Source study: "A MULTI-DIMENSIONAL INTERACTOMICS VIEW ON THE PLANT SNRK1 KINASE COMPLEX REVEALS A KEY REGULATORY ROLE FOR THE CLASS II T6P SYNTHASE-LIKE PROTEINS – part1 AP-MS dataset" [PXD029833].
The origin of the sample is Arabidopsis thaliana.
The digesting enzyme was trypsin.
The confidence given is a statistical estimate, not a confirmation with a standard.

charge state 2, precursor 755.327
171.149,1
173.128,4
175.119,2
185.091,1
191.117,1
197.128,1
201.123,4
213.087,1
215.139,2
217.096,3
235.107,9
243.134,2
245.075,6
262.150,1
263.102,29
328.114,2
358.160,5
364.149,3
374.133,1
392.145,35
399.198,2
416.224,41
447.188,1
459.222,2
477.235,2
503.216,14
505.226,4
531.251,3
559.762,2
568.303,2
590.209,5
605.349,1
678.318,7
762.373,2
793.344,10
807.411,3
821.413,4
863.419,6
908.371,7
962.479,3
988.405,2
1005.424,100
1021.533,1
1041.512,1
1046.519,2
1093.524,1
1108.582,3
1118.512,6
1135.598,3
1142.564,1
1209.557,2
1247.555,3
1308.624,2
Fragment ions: {"175.12": "y1", "185.09": "int PS", "213.09": "int PD", "215.14": "int EL-CO", "235.11": "a2", "243.13": "int EL", "245.08": "int DE", "263.10": "b2", "328.11": "int PDD", "358.16": "int DEL", "364.15": "a3", "374.13": "b3-H2O", "392.15": "b3", "399.20": "y4-NH3", "416.22": "y4", "447.19": "int FDPS", "477.24": "a4", "503.22": "y9²⁺", "505.23": "b4", "531.25": "y5", "559.76": "y10²⁺", "590.21": "int PDDFD", "678.32": "y6", "793.34": "y7", "908.37": "y8", "988.41": "y9-NH3", "1005.42": "y9", "1118.51": "y10", "1247.56": "y11"}
Ranking:
  FDELPDDFDPSGR (near certain)
Modifications: none
Theoretical neutral mass: 1508.6420 Da
Intensity explained: 85%
Observed mass: 1508.639 Da